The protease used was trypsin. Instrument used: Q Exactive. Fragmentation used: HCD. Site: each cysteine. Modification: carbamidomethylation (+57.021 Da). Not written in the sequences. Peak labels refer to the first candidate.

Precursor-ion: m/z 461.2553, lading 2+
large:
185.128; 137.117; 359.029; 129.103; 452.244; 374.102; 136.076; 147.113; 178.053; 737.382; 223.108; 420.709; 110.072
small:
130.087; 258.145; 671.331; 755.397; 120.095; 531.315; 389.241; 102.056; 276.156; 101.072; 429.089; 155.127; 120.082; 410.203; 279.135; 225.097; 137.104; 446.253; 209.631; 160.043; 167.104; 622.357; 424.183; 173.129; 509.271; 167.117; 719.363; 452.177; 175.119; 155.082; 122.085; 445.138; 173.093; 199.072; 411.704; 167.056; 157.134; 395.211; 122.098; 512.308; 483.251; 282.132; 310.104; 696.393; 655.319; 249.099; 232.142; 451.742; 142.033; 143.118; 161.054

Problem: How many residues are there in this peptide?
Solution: Residues: 7.

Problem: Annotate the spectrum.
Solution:
102.056 imm E
167.117 y1-H2O+
185.128 y1+
410.203 b3+
509.271 b4+
512.308 y4+
622.357 b5+
737.382 b6+
755.397 y6+

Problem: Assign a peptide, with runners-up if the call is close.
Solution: R(+10)NEVLDR(+10) (confident, 99%)

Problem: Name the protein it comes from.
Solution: Spectrin alpha chain, non-erythrocytic 1 (SPTAN1, Q13813, Homo sapiens), residues 1526 to 1532.

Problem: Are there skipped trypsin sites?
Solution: Missed sites: 0.

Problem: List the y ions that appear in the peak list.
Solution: y1, y4 and y6.